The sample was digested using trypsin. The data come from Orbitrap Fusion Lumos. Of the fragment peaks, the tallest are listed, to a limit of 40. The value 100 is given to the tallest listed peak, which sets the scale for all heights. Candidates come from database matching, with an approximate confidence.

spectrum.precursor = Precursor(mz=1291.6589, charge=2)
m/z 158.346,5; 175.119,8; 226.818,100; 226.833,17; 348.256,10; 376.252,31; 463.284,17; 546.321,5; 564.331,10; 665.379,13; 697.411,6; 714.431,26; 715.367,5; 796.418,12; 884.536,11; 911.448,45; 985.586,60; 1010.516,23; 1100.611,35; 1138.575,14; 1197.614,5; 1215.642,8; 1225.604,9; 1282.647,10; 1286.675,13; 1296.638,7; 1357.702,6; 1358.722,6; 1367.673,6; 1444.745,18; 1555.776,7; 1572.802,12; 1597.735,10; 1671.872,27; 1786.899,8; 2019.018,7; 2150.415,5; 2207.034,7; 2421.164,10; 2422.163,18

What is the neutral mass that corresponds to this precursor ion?
Mass (neutral) 2581.303 Da, computed as (m/z − 1.00728) × 2.

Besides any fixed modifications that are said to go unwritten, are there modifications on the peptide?
Yes, namely a TMTpro tag on the N-terminus.

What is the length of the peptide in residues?
22 residues.

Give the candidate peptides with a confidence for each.
[TMTpro]-ASTTMDVQSAADDTGLPMLVVR [99%]

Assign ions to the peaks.
y1 = 175.119 | a1 = 348.256 | b1 = 376.252 | b2 = 463.284 | b3-H2O = 546.321 | b3 = 564.331 | b4 = 665.379 | y6-NH3 = 697.411 | y6 = 714.431 | b5 = 796.418 | y8 = 884.536 | b6 = 911.448 | y9 = 985.586 | b7 = 1010.516 | y10 = 1100.611 | b8 = 1138.575 | a9 = 1197.614 | y11 = 1215.642 | b9 = 1225.604 | parent-H2O^2+ = 1282.647 | y12 = 1286.675 | b10 = 1296.638 | y13 = 1357.702 | b11 = 1367.673 | y14 = 1444.745 | y15-NH3 = 1555.776 | y15 = 1572.802 | b13 = 1597.735 | y16 = 1671.872 | y17 = 1786.899